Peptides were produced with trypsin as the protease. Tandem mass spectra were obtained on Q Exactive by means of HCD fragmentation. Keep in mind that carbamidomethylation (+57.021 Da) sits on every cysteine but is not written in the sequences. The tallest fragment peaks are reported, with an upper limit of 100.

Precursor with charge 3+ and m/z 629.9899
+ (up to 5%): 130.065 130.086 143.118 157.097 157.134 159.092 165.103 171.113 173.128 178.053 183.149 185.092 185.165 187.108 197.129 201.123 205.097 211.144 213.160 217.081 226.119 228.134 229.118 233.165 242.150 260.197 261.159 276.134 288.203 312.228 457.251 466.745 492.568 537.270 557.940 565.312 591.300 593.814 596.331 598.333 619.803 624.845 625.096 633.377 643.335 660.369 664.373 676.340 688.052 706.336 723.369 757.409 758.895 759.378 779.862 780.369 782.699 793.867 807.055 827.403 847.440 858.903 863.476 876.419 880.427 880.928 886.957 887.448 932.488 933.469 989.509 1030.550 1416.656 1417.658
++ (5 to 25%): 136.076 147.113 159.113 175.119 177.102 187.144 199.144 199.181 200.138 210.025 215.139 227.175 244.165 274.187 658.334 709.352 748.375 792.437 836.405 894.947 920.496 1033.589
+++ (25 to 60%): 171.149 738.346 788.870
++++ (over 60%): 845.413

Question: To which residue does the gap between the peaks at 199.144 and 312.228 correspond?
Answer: gap=113.084; residue=leucine or isoleucine (L/I); residue mass=113.084

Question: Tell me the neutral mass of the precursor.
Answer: Using (m/z − 1.00728) × 3, the mass is 1886.948 Da.

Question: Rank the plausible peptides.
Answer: VVLTCELCRPWAEVR
Reliability: secure
Could also be: none close

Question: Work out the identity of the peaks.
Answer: Imm-W (159.092), a2 (171.149), y1 (175.119), internal VL-CO (185.165), internal LT-CO (187.144), internal LT-H2O (197.129), b2 (199.144), internal EV-CO (201.123), internal VL (213.160), internal LT (215.139), internal EV (229.118), y2 (274.187), b3 (312.228), y7²⁺ (457.251), y8²⁺ (537.270), y9²⁺ (593.814), y10²⁺ (658.334), y11²⁺ (738.346), y12-H2O²⁺ (779.862), y12-H2O²⁺+i (780.369), y12²⁺ (788.870), y13-H2O²⁺ (836.405), y13²⁺ (845.413), y14²⁺ (894.947)